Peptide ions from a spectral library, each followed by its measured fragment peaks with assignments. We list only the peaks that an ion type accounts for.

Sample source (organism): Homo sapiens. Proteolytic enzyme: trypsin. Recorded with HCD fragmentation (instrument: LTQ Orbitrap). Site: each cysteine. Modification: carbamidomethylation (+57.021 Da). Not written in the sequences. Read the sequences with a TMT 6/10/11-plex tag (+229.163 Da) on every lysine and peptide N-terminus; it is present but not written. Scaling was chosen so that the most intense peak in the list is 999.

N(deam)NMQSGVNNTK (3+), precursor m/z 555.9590
104.0528 210 imm(M)
230.1702 555 intact tag
345.1968 434 b_1
376.2754 829 y_1
459.2396 998 b_2
459.3118 189 y_2-H2O
477.3232 600 y_2
562.2844 203 a_3
573.3559 106 y_3-H2O
574.3384 195 y_3-NH3
590.2795 580 b_3
591.3652 525 y_3
687.3990 89 y_4-H2O
688.3820 457 y_4-NH3
690.3392 91 a_4
705.4084 759 y_4
718.3377 412 b_4
805.3702 250 b_5
834.3991 86 a_6
844.3782 127 b_6-H2O
845.3677 152 b_6-NH3
861.4962 75 y_6
862.3915 999 b_6
931.5032 113 y_7-NH3
933.4634 165 a_7
948.5349 77 y_7
961.4599 179 b_7
Estimated probability: 0.95